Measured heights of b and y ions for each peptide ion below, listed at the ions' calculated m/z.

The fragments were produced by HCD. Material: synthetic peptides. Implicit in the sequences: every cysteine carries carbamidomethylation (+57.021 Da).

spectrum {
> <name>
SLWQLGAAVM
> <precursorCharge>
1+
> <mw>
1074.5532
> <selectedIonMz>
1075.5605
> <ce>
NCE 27
#Peak m/z,Height,assignment
201.123,4,b2
387.203,19,b3
515.261,48,b4
561.307,16,y6
628.345,55,b5
685.367,27,b6
689.365,11,y7
756.404,64,b7
827.441,100,b8
875.444,7,y8
926.509,38,b9
}

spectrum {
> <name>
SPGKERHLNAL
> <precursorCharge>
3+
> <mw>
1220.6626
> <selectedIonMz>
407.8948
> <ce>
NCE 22
#Peak m/z,Height,assignment
132.102,19,y1
185.092,3,b2
203.139,8,y2
317.182,1,y3
370.208,1,b4
396.709,3,b7^2
453.251,8,b8^2
510.273,41,b9^2
519.296,19,y9^2
545.791,100,b10^2
567.823,14,y10^2
}

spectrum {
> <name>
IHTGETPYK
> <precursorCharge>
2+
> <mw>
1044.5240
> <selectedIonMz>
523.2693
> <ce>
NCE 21
#Peak m/z,Height,assignment
147.113,9,y1
251.150,87,b2
352.198,13,b3
407.229,6,y3
466.727,56,y8^2
508.277,7,y4
538.262,5,b5
694.341,16,y6
795.388,100,y7
899.426,6,b8
932.447,4,y8
}

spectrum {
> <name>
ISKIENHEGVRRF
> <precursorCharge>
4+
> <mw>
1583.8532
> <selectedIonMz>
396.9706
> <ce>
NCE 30
#Peak m/z,Height,assignment
166.086,5,y1
201.123,2,b2
300.831,2,y7^3
317.693,6,y5^2
329.218,5,b3
338.846,1,y8^3
382.214,5,y6^2
419.555,3,y10^3
450.744,7,y7^2
462.253,12,y11^3
491.264,31,y12^3
507.765,18,y8^2
572.286,50,y9^2
628.828,100,y10^2
692.876,2,y11^2
}

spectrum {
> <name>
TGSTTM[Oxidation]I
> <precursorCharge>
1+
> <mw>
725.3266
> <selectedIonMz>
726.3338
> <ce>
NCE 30
#Peak m/z,Height,assignment
159.076,15,b2
279.137,83,y2
380.185,100,y3
448.204,38,b5
481.233,48,y4
568.265,32,y5
595.239,80,b6
625.286,14,y6
}

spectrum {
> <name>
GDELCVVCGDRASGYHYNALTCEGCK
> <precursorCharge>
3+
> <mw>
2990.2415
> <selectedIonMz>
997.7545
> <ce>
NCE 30
#Peak m/z,Height,assignment
147.113,15,y1
173.056,45,b2
302.098,90,b3
307.143,20,y2
364.165,45,y3
415.182,30,b4
493.208,15,y4
575.213,15,b5
653.238,35,y5
674.281,20,b6
676.790,30,y11^2
754.286,50,y6
773.350,10,b7
867.370,45,y7
888.875,55,b16^2
938.407,40,y8
943.917,30,y16^2
970.407,20,b17^2
1027.428,30,b18^2
1029.941,35,y18^2
1052.450,70,y9
1062.947,25,b19^2
1109.957,80,y19^2
1119.489,20,b20^2
1159.491,100,y20^2
1209.025,60,y21^2
1215.513,60,y10
1289.041,75,y22^2
1343.060,10,b24^2
1345.583,10,y23^2
1352.572,15,y11
1639.684,25,b15
}

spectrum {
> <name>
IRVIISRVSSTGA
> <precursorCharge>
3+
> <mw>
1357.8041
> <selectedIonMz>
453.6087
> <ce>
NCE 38
#Peak m/z,Height,assignment
147.076,100,y2
248.124,5,y3
270.192,23,b2
369.261,18,b3
419.785,44,b7^2
469.319,6,b8^2
482.345,39,b4
512.835,29,b9^2
556.351,24,b10^2
595.429,22,b5
606.875,16,b11^2
635.385,41,b12^2
682.461,7,b6
764.390,4,y8
}

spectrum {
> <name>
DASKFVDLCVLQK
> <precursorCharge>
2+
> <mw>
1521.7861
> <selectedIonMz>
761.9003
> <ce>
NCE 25
#Peak m/z,Height,assignment
147.113,16,y1
187.071,6,b2
274.103,8,b3
275.171,25,y2
388.255,25,y3
402.198,23,b4
487.324,10,y4
518.742,4,b9^2
549.267,36,b5
568.276,6,b10^2
624.818,4,b11^2
625.352,29,y10^2
647.354,24,y5
648.335,40,b6
668.868,52,y11^2
688.848,1,b12^2
704.387,43,y12^2
760.439,53,y6
763.362,43,b7
875.466,66,y7
876.446,30,b8
974.534,77,y8
1036.477,11,b9
1121.602,100,y9
1135.545,21,b10
1248.629,15,b11
1336.729,1,y11
1376.688,9,b12
}

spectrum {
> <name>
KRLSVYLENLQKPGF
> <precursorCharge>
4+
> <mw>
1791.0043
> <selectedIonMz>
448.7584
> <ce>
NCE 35
#Peak m/z,Height,assignment
166.086,31,y1
223.108,9,y2
285.203,3,b2
288.661,2,y5^2
292.698,4,b5^2
320.160,100,y3
345.203,7,y6^2
374.229,28,b6^2
398.287,2,b3
430.771,33,b7^2
448.255,56,y4
485.319,4,b4
495.293,20,b8^2
552.314,19,b9^2
576.314,25,y5
584.388,14,b5
608.856,9,b10^2
654.353,1,y11^2
689.398,3,y6
747.451,24,b6
803.441,1,y7
860.535,9,b7
989.578,6,b8
1103.621,1,b9
}

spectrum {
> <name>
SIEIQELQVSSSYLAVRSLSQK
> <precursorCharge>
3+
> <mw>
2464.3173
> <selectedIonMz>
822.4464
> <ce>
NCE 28
#Peak m/z,Height,assignment
147.113,5,y1
201.123,48,b2
330.166,65,b3
362.203,5,y3
443.250,11,b4
571.309,5,b5
626.356,3,y11^2
669.872,8,y12^2
700.351,8,b6
713.388,40,y13^2
718.421,5,y6
762.923,33,y14^2
813.435,13,b7
817.489,6,y7
826.952,54,y15^2
883.494,65,y16^2
888.526,10,y8
948.015,86,y17^2
1001.610,6,y9
1012.045,100,y18^2
1068.587,49,y19^2
1133.108,62,y20^2
1164.674,5,y10
1251.706,5,y11
1338.738,6,y12
1425.770,16,y13
1524.838,8,y14
}